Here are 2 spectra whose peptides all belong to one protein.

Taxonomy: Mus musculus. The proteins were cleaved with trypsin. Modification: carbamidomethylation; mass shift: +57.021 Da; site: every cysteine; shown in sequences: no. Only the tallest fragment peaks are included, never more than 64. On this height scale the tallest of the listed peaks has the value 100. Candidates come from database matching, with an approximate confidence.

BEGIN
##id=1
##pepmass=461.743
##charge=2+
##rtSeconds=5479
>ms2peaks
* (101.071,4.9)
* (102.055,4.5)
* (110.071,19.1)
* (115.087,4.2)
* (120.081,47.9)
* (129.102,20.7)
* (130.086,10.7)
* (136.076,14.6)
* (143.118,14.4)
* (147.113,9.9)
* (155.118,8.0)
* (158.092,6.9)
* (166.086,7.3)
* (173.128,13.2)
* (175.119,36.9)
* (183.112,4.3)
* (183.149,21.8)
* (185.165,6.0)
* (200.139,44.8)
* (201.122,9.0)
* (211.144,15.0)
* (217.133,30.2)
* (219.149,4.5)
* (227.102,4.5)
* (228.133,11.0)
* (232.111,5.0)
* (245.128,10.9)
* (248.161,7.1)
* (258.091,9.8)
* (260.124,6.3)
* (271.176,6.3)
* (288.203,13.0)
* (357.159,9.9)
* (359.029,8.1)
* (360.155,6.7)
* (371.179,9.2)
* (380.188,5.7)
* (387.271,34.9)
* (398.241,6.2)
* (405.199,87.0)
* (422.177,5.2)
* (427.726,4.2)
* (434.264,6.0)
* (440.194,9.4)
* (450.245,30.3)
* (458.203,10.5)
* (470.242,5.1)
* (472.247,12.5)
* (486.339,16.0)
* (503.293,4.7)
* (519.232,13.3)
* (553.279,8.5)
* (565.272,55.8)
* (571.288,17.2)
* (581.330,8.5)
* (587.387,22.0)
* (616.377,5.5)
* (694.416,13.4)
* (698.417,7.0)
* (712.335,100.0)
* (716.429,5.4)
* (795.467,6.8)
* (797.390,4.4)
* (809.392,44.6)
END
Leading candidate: LPFDQFR
ID confidence: 99%
Not ruled out: none found
Identified fragments: 101.07 is immonium Q | 120.08 is immonium F | 158.09 is y1-NH3 | 175.12 is y1 | 183.15 is a2 | 211.14 is b2 | 217.13 is internal PF-CO | 245.13 is internal PF | 360.16 is internal PFD | 405.20 is y6 2+ | 450.25 is y3 | 565.27 is y4 | 712.34 is y5 | 809.39 is y6

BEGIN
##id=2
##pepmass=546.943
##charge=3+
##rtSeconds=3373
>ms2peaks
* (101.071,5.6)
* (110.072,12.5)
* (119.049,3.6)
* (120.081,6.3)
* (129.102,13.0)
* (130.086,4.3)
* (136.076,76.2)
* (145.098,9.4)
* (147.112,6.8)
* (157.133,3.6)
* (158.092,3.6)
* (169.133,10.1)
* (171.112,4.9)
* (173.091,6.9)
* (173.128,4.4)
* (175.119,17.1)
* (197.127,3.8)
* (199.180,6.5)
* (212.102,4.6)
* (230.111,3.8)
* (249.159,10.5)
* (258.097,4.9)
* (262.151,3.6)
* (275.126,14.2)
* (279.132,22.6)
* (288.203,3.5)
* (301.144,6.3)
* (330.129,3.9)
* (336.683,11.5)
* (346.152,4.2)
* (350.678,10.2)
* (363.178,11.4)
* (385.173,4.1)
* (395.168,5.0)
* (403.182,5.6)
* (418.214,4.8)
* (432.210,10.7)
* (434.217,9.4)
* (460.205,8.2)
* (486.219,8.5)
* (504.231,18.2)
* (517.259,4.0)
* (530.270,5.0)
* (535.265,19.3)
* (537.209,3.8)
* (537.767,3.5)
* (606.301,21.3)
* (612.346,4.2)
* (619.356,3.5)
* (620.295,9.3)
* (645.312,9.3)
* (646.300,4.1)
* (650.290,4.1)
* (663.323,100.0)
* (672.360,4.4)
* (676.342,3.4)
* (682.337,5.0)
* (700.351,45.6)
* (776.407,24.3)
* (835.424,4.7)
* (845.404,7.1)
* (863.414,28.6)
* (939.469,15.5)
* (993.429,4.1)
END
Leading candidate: HHQTPVYLGATAGMR
ID confidence: 99%
Not ruled out: none found
Identified fragments: 101.07 is immonium Q | 110.07 is immonium H | 136.08 is immonium Y | 145.10 is internal AT-CO | 158.09 is y1-NH3 | 169.13 is internal PV-CO | 171.11 is internal LG | 173.09 is internal AT | 175.12 is y1 | 197.13 is internal PV | 212.10 is internal QT-H2O | 230.11 is internal QT | 275.13 is b2 | 301.14 is b5 2+ | 346.15 is y3-NH3 | 350.68 is b6 2+ | 363.18 is y3 | 385.17 is b3-H2O | 403.18 is b3 | 432.21 is b7 2+ | 434.22 is y4 | 486.22 is b4-H2O | 504.23 is b4 | 517.26 is b9 2+ | 535.27 is y5 | 606.30 is y6 | 645.31 is y7-H2O | 646.30 is y7-NH3 | 663.32 is y7 | 672.36 is a6 | 682.34 is b6-H2O | 700.35 is b6 | 776.41 is y8 | 835.42 is a7 | 845.40 is b7-H2O | 863.41 is b7 | 939.47 is y9

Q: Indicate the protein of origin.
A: Ectonucleoside triphosphate diphosphohydrolase 1 (Entpd1, P55772).

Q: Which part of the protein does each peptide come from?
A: HHQTPVYLGATAGMR (121-135), LPFDQFR (308-314).

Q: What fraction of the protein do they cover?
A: Of 510 residues, they cover 22 (4%).